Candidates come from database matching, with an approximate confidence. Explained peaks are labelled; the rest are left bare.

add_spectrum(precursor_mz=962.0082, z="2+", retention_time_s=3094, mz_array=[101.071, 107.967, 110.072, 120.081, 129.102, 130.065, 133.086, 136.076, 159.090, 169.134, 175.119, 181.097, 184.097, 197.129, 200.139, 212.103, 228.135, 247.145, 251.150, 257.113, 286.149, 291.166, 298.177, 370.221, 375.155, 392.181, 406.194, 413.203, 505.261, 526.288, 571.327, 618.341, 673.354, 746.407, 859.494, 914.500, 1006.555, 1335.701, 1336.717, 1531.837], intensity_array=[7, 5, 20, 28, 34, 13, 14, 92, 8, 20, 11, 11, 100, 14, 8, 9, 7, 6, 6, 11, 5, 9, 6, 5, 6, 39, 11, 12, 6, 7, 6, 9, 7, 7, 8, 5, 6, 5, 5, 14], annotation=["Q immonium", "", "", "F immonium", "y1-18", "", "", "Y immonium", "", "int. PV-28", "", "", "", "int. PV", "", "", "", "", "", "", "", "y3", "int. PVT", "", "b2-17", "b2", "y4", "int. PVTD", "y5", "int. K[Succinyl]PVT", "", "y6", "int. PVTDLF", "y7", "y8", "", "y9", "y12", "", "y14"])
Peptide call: YK[Succinyl]PVTDLFLQLVDSGK (confidence 90%)
Elemental formula: C89H139N19O28
Mass error: -1.0 ppm
Cleavages seen: 9 of 15
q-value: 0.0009
Organism: Mus musculus
Specificity: one end was not made by the enzyme

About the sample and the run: This one is from Mus musculus. The sample: strain: C57BL/6; material: brain tissue; treatment: sham (saline injection); time: 3 days after surgery; extract: succinyllysine-enriched peptides. Enzyme used for proteolysis: trypsin. Data were collected with HCD fragmentation on Q Exactive HF.